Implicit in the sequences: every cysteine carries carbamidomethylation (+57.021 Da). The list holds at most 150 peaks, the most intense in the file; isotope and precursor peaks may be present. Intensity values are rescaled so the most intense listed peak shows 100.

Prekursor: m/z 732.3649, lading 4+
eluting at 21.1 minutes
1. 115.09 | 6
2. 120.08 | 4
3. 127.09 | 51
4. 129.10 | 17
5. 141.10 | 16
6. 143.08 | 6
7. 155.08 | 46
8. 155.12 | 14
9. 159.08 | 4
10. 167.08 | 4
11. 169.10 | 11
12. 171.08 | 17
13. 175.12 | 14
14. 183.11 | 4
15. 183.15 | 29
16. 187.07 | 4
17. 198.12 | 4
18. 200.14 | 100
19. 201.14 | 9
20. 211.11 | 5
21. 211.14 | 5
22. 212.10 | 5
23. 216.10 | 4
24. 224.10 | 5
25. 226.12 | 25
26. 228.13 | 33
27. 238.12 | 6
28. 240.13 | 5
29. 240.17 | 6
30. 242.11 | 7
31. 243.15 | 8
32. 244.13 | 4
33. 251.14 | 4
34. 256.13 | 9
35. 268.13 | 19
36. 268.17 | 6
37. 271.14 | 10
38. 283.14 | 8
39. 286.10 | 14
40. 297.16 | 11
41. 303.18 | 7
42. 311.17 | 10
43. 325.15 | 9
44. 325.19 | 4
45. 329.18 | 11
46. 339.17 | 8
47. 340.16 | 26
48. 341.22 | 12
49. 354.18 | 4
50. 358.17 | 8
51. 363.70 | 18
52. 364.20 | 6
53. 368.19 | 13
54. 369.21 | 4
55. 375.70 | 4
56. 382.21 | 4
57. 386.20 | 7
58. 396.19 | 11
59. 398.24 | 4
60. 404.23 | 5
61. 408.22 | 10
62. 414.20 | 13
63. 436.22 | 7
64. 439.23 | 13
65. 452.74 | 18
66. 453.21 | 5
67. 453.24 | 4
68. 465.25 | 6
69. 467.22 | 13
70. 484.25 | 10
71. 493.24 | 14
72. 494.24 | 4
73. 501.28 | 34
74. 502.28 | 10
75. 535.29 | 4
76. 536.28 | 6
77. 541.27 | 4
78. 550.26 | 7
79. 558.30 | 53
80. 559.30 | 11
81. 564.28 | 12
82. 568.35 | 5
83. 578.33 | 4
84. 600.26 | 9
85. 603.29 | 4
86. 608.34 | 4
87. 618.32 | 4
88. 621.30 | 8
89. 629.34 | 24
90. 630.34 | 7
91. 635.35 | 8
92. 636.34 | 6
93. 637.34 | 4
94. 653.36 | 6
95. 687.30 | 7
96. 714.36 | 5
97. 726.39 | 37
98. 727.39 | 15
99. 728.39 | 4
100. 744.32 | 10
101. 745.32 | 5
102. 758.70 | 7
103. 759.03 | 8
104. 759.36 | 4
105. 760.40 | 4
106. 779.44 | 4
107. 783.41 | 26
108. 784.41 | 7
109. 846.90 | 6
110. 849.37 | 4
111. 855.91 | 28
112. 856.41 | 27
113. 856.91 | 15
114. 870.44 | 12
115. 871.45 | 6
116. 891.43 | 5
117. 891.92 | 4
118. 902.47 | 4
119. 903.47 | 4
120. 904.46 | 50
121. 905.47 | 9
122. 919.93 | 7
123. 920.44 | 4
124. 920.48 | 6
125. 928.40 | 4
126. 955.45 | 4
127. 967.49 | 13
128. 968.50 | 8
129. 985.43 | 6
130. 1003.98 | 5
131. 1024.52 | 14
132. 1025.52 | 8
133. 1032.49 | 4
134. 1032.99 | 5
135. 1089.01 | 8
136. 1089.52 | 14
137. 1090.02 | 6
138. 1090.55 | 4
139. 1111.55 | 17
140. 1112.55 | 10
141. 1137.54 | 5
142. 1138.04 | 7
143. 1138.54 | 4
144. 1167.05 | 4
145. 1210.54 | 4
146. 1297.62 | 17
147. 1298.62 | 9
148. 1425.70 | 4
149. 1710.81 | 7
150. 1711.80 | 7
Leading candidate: AGITGPIGPPGPAGATGDKGETGPSGPAGPTGAR, 90%
Mods: none
Molecular formula: C124H200N38O44
Calculated monoisotopic mass: 2925.4581 Da
Cleavage: one end was not made by the enzyme
Peak assignments: 175.12 y1, 303.18 y3, 404.23 y4, 501.28 y5, 251.14 y5²⁺, 558.30 y6, 629.34 y7, 726.39 y8, 363.70 y8²⁺, 783.41 y9, 870.44 y10, 967.49 y11, 484.25 y11²⁺, 1024.52 y12, 541.27 y6-NH3, 271.14 y6-NH3²⁺, 325.19 b4-H2O, 382.21 b5-H2O, 224.10 internal GPS-H2O, 226.12 internal GPA, 238.12 internal TGP-H2O, 242.11 internal GPS, 256.13 internal TGP, 268.17 internal GPI, 283.14 internal GPAG, 297.16 internal PAGA, 329.18 internal GITG, 339.17 internal PSGP, 358.17 internal GDKG, 369.21 internal ITGP, 467.22 internal PSGPAG, 364.20 y8²⁺ 13C, 502.28 y5 13C, 559.30 y6 13C, 630.34 y7 13C, 727.39 y8 13C, 728.39 y8 13C2, 784.41 y9 13C, 871.45 y10 13C, 968.50 y11 13C, 1025.52 y12 13C

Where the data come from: The protein sample was treated with trypsin for digestion. Instrument | Q Exactive.